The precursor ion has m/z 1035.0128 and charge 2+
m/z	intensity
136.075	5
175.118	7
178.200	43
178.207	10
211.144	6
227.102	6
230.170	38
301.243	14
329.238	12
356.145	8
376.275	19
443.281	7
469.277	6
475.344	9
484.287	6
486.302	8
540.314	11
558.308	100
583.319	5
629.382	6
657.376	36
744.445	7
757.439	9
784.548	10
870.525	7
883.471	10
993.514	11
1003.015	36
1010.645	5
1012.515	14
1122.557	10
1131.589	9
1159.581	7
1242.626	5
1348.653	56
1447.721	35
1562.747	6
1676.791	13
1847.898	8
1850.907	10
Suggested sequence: [+229.1629]-VNDVPEEFM[+15.9949]YNPLTR (prob. 0.99)
Elemental formula: C89[13C]4H142N21[15N]O29S | Mass error: -1.3 ppm | Explained intensity: 73% | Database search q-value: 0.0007 | Protein match: Protein transport protein Sec24A (Sec24a, Q3U2P1) | Protein positions: 455-469 | Measured neutral mass: 2068.011 Da | Stretches of unproven order: P5-E6, M9-N11, P12-T14
Fragment assignments: 136.075 Imm-Y; 175.118 y1; 230.170 intact tag; 301.243 a1; 329.238 b1; 356.145 internal PEE; 443.281 b2; 469.277 y4-NH3; 486.302 y4; 558.308 b3; 583.319 y5-NH3; 629.382 a4; 657.376 b4; 883.471 b6; 993.514 y8-CH4SO; 1003.015 parent-CH4SO(2+); 1012.515 b7; 1122.557 y9-CH4SO; 1131.589 a8; 1159.581 b8; 1242.626 b9-CH4SO; 1348.653 y11-CH4SO; 1447.721 y12-CH4SO; 1562.747 y13-CH4SO; 1676.791 y14-CH4SO

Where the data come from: Organism of origin: Mus musculus. The proteins underwent trypsin digestion. MS instrument: Orbitrap Fusion Lumos | fragmentation: HCD.